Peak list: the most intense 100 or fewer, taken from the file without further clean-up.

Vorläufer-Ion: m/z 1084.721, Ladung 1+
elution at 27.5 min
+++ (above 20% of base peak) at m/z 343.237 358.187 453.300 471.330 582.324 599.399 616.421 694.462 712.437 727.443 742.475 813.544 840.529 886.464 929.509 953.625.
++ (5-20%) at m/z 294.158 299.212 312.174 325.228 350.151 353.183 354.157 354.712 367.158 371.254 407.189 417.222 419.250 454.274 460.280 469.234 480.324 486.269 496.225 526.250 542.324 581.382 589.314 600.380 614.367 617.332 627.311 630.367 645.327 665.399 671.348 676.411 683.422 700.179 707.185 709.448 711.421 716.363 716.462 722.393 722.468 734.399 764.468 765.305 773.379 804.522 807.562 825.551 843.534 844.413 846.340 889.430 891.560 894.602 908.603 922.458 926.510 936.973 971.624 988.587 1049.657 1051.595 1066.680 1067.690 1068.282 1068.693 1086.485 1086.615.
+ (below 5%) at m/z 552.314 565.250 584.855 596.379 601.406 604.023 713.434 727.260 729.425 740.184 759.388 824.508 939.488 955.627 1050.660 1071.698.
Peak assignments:
953.625  b8
840.529  b7
727.443  b6
343.237  b3
471.330  b4
742.475  y6
599.399  b5
709.448  b6-H2O
825.551  y7-H2O
614.367  y5
1068.693  parent-H2O 2nd isotope
1066.680  parent-H2O
1067.690  parent-H2O isotope
843.534  y7
581.382  b5-H2O
486.269  internal TKQQ
Proposed peptide: KLTKQQLIL
Probability: 98%
Modifications: none
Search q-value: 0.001
Organism: Homo sapiens
Observed mass: 1083.714 Da

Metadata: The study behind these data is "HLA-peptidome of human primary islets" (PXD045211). Sampled organism(s): Homo sapiens. Islets lysed by bead beating in IGEPAL buffer; HLA-I complexes immunoprecipitated with W6/32 beads, peptides acid-eluted, 5 kDa filtered, C18 cleaned; nanoElute Aurora C18 60 min gradient on timsTOF SCP, DDA-PASEF. Peptides analyzed as is, no protease digest. The peptides were measured on timsTOF SCP.